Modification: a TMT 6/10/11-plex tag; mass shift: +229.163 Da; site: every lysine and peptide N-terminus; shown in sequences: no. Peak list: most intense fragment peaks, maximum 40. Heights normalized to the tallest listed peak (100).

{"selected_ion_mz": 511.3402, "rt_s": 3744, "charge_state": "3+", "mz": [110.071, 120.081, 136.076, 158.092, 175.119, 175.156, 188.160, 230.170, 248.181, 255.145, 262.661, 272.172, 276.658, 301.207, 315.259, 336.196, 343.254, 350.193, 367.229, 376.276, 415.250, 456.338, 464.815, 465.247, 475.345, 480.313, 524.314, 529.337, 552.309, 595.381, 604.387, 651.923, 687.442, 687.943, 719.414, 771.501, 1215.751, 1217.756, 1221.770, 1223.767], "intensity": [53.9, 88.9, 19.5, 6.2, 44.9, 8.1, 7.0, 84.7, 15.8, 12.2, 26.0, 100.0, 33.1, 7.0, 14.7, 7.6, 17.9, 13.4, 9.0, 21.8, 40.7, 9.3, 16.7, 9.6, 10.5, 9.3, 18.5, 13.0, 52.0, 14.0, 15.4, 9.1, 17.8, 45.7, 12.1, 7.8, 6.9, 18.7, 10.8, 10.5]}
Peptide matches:
#1 IIKN(deam)EVK (0.98)
Formula: C62[13C]12H129N12[15N]3O18 | Explained intensity: 24% | Bond coverage: 6 of 6 | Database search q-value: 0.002 | Protein match: Large ribosomal subunit protein eL14 (RPL14, P50914)
Peaks accounted for:
376.276  y1
475.345  y2
604.387  y3
719.414  y4
595.381  y6++
343.254  b1
456.338  b2
464.815  b4++
529.337  b5++
315.259  a1
230.170  whole tag

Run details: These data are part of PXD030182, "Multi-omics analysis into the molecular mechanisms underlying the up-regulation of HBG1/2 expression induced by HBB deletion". Species of origin: Homo sapiens. The study asks how homozygous knockout of HBB in the human erythroid progenitor cell line HUDEP2 leads to up-regulation of HBG1/2 (fetal globin). Wild-type and HBB-knockout cells (three biological replicates each) were compared by ATAC-seq, RNA-seq, TMT-labelled proteomics and TiO2-enriched phosphoproteomics. Conditions of this sample: strain: HUDEP2; material: cells; mixed conditions: wild type and HBB knockout. Proteolysis was carried out with trypsin. Instrument: LTQ Orbitrap, HCD.